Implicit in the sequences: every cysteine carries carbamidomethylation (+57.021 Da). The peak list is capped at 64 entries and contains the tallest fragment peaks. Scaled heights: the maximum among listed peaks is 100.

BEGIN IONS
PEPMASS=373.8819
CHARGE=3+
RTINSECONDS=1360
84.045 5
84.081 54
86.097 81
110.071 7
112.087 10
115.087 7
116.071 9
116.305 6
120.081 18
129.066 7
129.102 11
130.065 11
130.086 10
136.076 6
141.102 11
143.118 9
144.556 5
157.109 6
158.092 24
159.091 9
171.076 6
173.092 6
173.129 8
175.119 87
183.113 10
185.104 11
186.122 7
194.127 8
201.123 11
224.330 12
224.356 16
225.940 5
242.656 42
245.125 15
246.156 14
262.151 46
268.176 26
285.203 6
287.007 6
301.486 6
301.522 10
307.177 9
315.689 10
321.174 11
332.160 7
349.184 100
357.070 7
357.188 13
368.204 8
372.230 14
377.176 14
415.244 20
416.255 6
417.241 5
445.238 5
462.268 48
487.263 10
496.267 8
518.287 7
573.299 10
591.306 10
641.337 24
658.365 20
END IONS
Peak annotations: 84.045 is Imm-E-H2O, 84.081 is Imm-K-NH3, 86.097 is Imm-L/I, 112.087 is Imm-R-NH3, 120.081 is Imm-F, 157.109 is y1-H2O, 158.092 is y1-NH3, 173.129 is internal IS-CO, 175.119 is y1, 183.113 is internal IS-H2O, 201.123 is internal IS, 245.125 is y2-NH3, 262.151 is y2, 268.176 is b2-NH3, 285.203 is b2, 321.174 is b5-NH3^2+, 332.160 is y3-NH3, 349.184 is y3, 368.204 is prec-NH3^3+, 415.244 is b3-NH3, 445.238 is y4-NH3, 462.268 is y4, 487.263 is y8-H2O^2+, 496.267 is y8^2+, 573.299 is y5-H2O, 591.306 is y5, 641.337 is b5-NH3, 658.365 is b5
Peptide matches:
- KRFPEISSR | confident
Modifications: none
Monoisotopic mass: 1118.6196 Da
Mass error: +3.8 ppm
Matched intensity: 67%
Backbone bonds with an ion: 7 of 8
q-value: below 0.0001
Stretches of unproven order: F3-P4

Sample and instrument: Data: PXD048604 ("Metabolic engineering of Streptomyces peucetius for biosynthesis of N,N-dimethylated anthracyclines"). organism=Streptomyces peucetius subsp. caesius. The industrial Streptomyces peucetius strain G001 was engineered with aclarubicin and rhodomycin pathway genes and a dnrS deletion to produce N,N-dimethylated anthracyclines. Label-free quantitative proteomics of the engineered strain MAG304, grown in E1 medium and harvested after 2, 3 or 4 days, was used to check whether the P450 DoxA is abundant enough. The digest was prepared with trypsin. These are HCD spectra acquired on Q Exactive HF.